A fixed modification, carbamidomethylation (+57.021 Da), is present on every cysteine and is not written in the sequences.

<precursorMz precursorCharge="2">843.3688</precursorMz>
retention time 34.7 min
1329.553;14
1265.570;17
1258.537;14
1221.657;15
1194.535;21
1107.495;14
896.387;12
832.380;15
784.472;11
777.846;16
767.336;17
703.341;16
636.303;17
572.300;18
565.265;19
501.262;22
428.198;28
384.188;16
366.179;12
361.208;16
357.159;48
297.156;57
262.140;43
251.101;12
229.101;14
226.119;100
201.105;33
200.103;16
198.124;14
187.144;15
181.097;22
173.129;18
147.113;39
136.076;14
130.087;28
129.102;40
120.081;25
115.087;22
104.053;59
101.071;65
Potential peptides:
- MPQASFQEMAGM[Oxidation]VDK [near certain]
Monoisotopic mass: 1684.7259 Da; Share of listed intensity explained: 76%; Bond coverage: 11 of 14; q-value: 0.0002; Source protein: Albumin 2 (alb2, Q03156); Position in protein: 241-255; Species: Salmo salar; Observed mass: 1684.723 Da; Order not shown by the fragments: S5-Q7, G11-M12
Fragment annotation: 101.071: Q immonium | 104.053: M immonium | 120.081: F immonium | 129.102: y1-H2O | 130.087: y1-NH3 | 147.113: y1 | 198.124: PQ-CO internal | 200.103: QA internal | 201.105: a2 | 226.119: PQ internal | 229.101: b2 | 262.140: y2 | 297.156: PQA internal | 357.159: b3 | 361.208: y3 | 384.188: PQAS internal | 428.198: b4 | 565.265: y5 | 572.300: y6-CH4SO | 636.303: y6 | 703.341: y7-CH4SO | 767.336: y7 | 777.846: y14 2+ | 896.387: y8 | 1258.537: y11

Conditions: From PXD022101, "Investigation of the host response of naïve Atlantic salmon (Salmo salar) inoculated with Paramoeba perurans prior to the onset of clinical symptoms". The sample was taken from Salmo salar. Sample conditions: material: blood serum. Protease used: trypsin. Spectra from Q Exactive, fragmentation method HCD.